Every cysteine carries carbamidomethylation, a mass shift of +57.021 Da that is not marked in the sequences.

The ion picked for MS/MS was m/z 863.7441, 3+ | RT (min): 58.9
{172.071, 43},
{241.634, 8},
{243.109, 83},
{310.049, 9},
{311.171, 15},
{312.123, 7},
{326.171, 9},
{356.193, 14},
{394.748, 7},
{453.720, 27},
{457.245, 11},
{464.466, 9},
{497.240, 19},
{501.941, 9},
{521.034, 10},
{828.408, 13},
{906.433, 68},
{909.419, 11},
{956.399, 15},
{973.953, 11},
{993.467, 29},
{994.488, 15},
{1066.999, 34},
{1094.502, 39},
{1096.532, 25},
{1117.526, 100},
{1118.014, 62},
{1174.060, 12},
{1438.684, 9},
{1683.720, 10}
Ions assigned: b2 (172.071), b3 (243.109), b4 (356.193), y9^2+ (453.720), b5 (457.245), y10^2+ (497.240), y16^2+ (828.408), y9 (906.433), y18^2+ (973.953), y10 (993.467), y20^2+ (1066.999), y11 (1094.502), y21^2+ (1117.526), y22^2+ (1174.060)
Candidate: GNAITGEYQPIDTLTSPGCSTSGIK + a sodium ion in place of a proton (+21.982 Da) (site open), 40%
Observed mass: 2588.210 Da

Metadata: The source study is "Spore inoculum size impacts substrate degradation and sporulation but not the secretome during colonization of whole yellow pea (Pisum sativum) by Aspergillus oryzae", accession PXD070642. Species in the dataset: Lathyrus oleraceus and Aspergillus oryzae RIB40. The sample: material: aqueous extract of colonized pea; time: 7 days; medium: whole yellow pea (solid-state fermentation). Digestion enzyme: trypsin. Data acquired on Orbitrap Exploris 480.